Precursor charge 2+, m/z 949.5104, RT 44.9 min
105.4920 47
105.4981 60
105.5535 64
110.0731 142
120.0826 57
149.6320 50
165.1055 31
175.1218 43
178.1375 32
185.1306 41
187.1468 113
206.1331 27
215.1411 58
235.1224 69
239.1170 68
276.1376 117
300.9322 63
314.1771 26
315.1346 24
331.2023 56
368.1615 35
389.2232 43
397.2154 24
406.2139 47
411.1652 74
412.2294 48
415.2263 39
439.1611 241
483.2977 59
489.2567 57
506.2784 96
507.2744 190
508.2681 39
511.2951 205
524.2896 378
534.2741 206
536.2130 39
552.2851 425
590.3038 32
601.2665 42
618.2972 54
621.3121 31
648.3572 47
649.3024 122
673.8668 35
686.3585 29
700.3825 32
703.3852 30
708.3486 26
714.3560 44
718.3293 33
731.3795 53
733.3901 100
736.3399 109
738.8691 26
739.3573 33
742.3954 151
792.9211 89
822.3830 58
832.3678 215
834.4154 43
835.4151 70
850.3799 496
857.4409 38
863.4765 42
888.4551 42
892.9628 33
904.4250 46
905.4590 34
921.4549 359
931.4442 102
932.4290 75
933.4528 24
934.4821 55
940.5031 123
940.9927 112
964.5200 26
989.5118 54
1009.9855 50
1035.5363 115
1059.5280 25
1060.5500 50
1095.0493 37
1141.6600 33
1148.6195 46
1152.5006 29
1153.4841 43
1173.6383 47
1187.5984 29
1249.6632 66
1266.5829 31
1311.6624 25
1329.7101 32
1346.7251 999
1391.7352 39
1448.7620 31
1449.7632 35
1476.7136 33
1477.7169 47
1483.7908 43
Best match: LAETHPTLTVVNDQFGR (0.99)
Error: +19.4 ppm
Matched intensity: 52%
Cleavages seen: 13 of 16
Protein match: dTDP-4-dehydrorhamnose reductase (rfbD, A0A2R7ZYF1)
Position in protein: 167-183
Precursor neutral mass: 1897.006 Da
Order not shown by the fragments: N12-D13, Q14-G16
Peaks accounted for: {"imm. H": 110.0731, "imm. F": 120.0826, "y(1)": 175.1218, "b(2)": 185.1306, "int(TL-28)": 187.1468, "int(TL)": 215.1411, "int(HP)": 235.1224, "int(TH)": 239.1170, "int(QF)": 276.1376, "b(3)": 314.1771, "int(ETH)": 368.1615, "b(4)-18": 397.2154, "b(4)": 415.2263, "y(4)": 507.2744, "a(5)": 524.2896, "b(5)-18": 534.2741, "b(5)": 552.2851, "y(12)^2+": 673.8668, "y(6)-18": 718.3293, "y(13)-18^2+": 733.3901, "y(6)": 736.3399, "y(13)^2+": 742.3954, "y(14)^2+": 792.9211, "y(7)": 835.4151, "y(15)^2+": 857.4409, "b(8)": 863.4765, "y(16)^2+": 892.9628, "y(8)": 934.4821, "parent-18^2+": 940.5031, "parent-17^2+": 940.9927, "b(9)": 964.5200, "y(9)": 1035.5363, "y(10)": 1148.6195, "y(11)": 1249.6632, "y(12)-17": 1329.7101, "y(12)": 1346.7251, "b(13)": 1391.7352, "y(13)": 1483.7908}

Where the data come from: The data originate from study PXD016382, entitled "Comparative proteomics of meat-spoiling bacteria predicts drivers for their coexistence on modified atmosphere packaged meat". Recorded for this sample: material: bacterial cells; medium: meat simulation medium; time: exponential growth phase. Digested with trypsin. The fragmentation method was HCD, and the measurements were made on Q Exactive HF-X.